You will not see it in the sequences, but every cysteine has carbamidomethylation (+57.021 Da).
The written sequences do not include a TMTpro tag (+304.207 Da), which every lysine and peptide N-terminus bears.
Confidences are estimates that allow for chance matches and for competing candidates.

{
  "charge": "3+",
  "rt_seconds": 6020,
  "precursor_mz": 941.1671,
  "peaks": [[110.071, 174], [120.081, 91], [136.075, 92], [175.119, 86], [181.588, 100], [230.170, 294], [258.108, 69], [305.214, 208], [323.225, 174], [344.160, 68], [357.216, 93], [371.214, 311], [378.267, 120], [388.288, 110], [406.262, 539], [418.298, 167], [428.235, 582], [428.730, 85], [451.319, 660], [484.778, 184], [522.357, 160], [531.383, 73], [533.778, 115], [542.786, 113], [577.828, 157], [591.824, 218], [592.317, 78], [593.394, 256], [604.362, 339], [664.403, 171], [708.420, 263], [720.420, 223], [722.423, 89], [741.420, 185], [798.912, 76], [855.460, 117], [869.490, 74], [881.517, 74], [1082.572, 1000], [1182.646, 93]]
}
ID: LGEHNIDVLEGGEQFIDAEK (55%); else LGEHNINVLEGNEQFVDSAK (30%)
Precursor neutral mass: 2820.479 Da
Fragment assignments for the leading candidate:
imm(H) 110.071
imm(F) 120.081
int EQ 258.108
intact tag 305.214
b(4)++ 371.214
b(1) 418.298
b(5)++ 428.235
y(1) 451.319
b(6)++ 484.778
b(7)-NH3++ 533.778
b(8)++ 591.824
b(3) 604.362
b(4) 741.420
b(5) 855.460
b(8) 1182.646

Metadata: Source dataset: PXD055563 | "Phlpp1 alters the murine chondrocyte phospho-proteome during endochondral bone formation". Material from Mus musculus was analysed. Sample details: material: chondrocytes; extract: total protein (unenriched); fraction: 05. Protease used: trypsin. Analysis was carried out on Orbitrap Fusion Lumos.